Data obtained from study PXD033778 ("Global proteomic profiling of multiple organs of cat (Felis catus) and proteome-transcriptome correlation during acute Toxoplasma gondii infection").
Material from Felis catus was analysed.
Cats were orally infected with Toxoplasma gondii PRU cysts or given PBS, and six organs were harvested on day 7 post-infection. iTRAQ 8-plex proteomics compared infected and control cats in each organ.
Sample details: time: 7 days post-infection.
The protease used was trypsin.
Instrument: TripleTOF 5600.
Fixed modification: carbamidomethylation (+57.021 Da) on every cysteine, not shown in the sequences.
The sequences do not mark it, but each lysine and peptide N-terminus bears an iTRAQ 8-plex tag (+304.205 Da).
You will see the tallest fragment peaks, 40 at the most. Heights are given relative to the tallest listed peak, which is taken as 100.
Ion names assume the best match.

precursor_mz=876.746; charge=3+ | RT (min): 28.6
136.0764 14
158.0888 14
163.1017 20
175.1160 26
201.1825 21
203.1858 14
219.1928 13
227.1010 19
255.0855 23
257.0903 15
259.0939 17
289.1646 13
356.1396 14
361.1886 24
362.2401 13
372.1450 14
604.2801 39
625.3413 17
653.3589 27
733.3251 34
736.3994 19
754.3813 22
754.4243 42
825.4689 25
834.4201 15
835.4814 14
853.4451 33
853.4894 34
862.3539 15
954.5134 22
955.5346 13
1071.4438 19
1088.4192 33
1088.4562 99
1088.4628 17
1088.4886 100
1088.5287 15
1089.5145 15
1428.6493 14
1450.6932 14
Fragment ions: y1 (175.1160), y3 (289.1646), y8 (604.2801), y9 (733.3251), y10 (862.3539), y12 (1088.4628), b1 (362.2401), b4 (653.3589), b7 (954.5134), y12-NH3 (1071.4438), b5-H2O (736.3994)
Peptide call: GSGFTVTGGTEELPEEEGGGGSGGR (90%)
PTMs: only the fixed ones
Explained intensity: 25%
Cleavages seen: 9 of 24
Protein match: Mediator complex subunit Med12 domain-containing protein (MED12, A0ABI7WWH6)
Protein's organism: Felis catus
Neutral mass: 2627.216 Da
Residues the ladder does not order: S2-F4, T5-T7, G8-L13, P14-E15, G18-S22